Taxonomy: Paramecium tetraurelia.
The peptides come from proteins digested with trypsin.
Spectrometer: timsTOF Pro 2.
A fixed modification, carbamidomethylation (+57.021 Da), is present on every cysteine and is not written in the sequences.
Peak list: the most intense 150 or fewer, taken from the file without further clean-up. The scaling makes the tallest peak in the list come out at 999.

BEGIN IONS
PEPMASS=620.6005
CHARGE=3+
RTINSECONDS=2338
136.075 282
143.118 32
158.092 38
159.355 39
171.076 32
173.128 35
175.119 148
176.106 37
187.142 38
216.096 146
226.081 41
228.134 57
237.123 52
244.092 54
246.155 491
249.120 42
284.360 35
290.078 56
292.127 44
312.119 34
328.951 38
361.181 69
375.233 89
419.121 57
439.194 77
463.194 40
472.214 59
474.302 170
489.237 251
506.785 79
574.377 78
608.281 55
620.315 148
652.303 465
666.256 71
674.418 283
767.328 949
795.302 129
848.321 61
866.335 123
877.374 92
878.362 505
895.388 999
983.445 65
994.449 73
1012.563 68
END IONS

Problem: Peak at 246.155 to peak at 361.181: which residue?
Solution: Gap 115.026: aspartate (D), residue mass 115.027.

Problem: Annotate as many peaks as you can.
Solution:
* 175.119 = y1 +R
* 246.155 = y2 +A
* 361.181 = y3 +D
* 489.237 = y4 +Q
* 652.303 = y5 +Y
* 767.328 = y6 +D
* 895.388 = y7 +Q
* 994.449 = y8 +V
* 249.120 = b2 +FT
* 666.256 = b5 +QCE
* 795.302 = b6 +E
* 866.335 = b7 +A
* 158.092 = y1-17
* 472.214 = y4-17
* 877.374 = y7-18
* 878.362 = y7-17
* 439.194 = y7-18(2+)
* 848.321 = b7-18
* 216.096 = internal QD-28
* 228.134 = internal VQ
* 244.092 = internal QD
* 290.078 = internal CE
* 292.127 = internal YQ
* 419.121 = internal CEE
* 136.075 = imm. Y

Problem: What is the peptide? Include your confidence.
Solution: FTQCEEAVQDYQDAR
Reliability: 0.99
Competing matches: n/a

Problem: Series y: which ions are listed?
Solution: y1, y2, y3, y4, y5, y6, y7 and y8.

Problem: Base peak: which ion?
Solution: m/z 895.388 is due to y7, that is, the last 7 residues (QDYQDAR), charge 1+.

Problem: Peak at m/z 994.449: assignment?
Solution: That's y8 at m/z 994.449, in other words the last 8 residues (VQDYQDAR), charge 1+.

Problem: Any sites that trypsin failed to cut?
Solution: None.